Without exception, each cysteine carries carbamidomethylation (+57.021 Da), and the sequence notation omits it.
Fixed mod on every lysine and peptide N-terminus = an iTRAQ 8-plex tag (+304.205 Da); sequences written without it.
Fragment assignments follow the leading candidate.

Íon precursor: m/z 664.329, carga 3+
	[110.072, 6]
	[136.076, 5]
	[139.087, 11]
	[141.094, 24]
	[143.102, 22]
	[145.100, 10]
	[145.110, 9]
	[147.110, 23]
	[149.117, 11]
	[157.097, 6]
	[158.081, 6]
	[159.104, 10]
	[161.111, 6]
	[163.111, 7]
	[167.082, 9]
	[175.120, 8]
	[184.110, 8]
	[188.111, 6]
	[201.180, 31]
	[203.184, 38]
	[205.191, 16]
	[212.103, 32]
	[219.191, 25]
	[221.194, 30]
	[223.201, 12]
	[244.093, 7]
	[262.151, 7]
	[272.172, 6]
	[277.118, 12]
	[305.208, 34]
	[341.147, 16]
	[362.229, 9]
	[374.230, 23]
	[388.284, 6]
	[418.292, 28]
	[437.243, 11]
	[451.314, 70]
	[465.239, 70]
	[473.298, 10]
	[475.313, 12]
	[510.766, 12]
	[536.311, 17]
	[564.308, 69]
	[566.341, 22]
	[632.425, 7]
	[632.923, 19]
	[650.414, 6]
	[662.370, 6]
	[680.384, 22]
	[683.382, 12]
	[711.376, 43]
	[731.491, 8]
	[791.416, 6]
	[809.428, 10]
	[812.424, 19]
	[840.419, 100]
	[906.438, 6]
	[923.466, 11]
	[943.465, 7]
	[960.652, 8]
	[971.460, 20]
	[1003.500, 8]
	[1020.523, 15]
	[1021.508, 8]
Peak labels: 840.419 -> b4, 451.314 -> y1, 465.239 -> b1, 564.308 -> b2, 711.376 -> b3, 212.103 -> internal PN, 566.341 -> y2, 680.384 -> y3, 971.460 -> b5, 812.424 -> a4, 536.311 -> a2, 341.147 -> internal PNE, 1020.523 -> y6, 683.382 -> a3, 510.766 -> y6(2+), 277.118 -> internal FE, 923.466 -> y5, 437.243 -> a1, 809.428 -> y4, 1003.500 -> y6-NH3, 244.093 -> internal NE, 943.465 -> a5, 662.370 -> y3-H2O, 791.416 -> y4-H2O, 906.438 -> y5-NH3
Interpretation: CVFEMPNENDK
Assignment confidence: confident, 99%
PTMs: only the fixed ones; Matched intensity: 54%; Bond coverage: 10 of 10; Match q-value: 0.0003; Neutral mass: 1989.965 Da

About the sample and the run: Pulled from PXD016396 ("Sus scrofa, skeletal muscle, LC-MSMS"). The sample was sourced from Sus scrofa domesticus. Protease for the digest: trypsin. Instrument and fragmentation method: Orbitrap Fusion, HCD.